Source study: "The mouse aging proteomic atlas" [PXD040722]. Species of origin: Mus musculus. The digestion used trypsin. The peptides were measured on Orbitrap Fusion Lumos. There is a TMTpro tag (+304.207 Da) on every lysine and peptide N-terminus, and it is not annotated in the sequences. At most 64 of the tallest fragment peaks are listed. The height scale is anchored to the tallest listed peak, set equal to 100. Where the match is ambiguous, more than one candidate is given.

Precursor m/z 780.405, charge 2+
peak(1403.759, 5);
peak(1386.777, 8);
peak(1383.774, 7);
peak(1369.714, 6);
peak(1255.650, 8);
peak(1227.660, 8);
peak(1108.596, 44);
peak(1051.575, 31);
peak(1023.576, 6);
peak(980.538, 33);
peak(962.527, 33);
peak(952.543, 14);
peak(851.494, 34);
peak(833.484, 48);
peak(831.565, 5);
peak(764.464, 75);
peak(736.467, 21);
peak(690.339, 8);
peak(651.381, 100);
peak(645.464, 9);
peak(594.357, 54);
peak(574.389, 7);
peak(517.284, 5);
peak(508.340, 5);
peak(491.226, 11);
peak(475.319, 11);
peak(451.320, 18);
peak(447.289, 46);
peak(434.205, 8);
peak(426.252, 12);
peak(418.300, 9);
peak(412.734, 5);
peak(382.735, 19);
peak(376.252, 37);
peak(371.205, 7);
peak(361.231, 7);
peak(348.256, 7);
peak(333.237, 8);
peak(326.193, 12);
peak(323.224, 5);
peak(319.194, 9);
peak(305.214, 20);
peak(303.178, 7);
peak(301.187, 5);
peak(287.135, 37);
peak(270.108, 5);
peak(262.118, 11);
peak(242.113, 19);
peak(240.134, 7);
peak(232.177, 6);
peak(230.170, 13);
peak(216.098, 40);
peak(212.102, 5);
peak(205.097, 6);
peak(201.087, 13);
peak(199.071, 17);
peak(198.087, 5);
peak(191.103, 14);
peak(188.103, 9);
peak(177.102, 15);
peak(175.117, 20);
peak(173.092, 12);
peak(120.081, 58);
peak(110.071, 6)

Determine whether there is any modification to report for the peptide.
No modifications to list.

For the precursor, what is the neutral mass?
In daltons, 1558.795, from (m/z − 1.00728) × 2.

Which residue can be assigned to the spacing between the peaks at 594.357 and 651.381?
Measured gap 57.024 versus residue mass 57.021: a match to glycine (G).

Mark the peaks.
y2+ +TA	191.103
b1+ +A	376.252
b2+ +A	447.289
b3+ +F	594.357
b4+ +G	651.381
b5+ +L	764.464
b6+ +S	851.494
b7+ +E	980.538
b8+ +A	1051.575
b9+ +G	1108.596
b11+ +FN	1369.714
y2-H2O+	173.092
y3-H2O+	287.135
y4-H2O+	434.205
y5-H2O+	491.226
b6-H2O+	833.484
b7-H2O+	962.527
a1+	348.256
a5+	736.467
a7+	952.543
a8+	1023.576
int FG-CO	177.102
int NT-CO	188.103
int NT-H2O	198.087
int EA	201.087
int FG	205.097
int NT	216.098
int FN	262.118
imm(F)	120.081
whole tag	305.214

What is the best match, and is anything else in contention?
* AAFGLSEAGFNTA, almost certain

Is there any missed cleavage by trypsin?
None.

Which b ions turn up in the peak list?
b1, b2, b3, b4, b5, b6, b7, b8, b9 and b11.

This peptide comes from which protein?
Succinate dehydrogenase [ubiquinone] flavoprotein subunit, mitochondrial (Sdha, Q8K2B3), residues 76 to 88.